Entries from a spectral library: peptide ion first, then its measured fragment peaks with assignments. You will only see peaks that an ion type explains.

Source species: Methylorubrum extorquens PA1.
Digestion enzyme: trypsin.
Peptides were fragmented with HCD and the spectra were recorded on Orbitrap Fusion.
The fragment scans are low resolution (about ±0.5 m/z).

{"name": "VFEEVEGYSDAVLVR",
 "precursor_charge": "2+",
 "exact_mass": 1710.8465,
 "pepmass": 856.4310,
 "data": {"120.1": [22.9, "F immonium"], "175.0": [15.5, "y1"], "219.1": [100.0, "a2"], "247.1": [34.3, "b2"], "274.1": [41.0, "y2"], "387.2": [41.1, "y3"], "576.2": [21.4, "a5"], "733.3": [33.8, "b6"], "979.7": [52.5, "y9"], "1207.7": [22.2, "y11"]}}
ID confidence: 0.99

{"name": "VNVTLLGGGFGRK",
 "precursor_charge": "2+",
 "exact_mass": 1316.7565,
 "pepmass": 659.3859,
 "data": {"129.1": [34.2, "y1-H2O"], "214.2": [100.0, "b2"], "396.2": [38.9, "b4-H2O or y8^2"], "604.3": [25.4, "y6-NH3"], "621.5": [34.5, "y6"], "640.5": [19.8, "b6"], "678.5": [77.8, "y7"], "791.5": [43.9, "y8"], "792.6": [21.7, "y8 iso1"], "793.5": [24.9, "b9-H2O"], "1005.7": [26.1, "y10"]}}
ID confidence: 0.98

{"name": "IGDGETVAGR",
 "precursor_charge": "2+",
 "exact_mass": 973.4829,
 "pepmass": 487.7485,
 "data": {"171.1": [39.9, "b2"], "175.1": [55.2, "y1"], "303.1": [44.0, "y3"], "402.2": [43.4, "y4"], "485.4": [33.6, "y5-H2O"], "503.3": [100.0, "y5"], "632.5": [18.1, "y6"], "689.5": [47.2, "y7"], "786.5": [18.5, "y8-H2O"], "843.5": [25.6, "y9-H2O"], "861.5": [90.1, "y9"], "862.4": [19.8, "y9 iso1"]}}
ID confidence: 0.99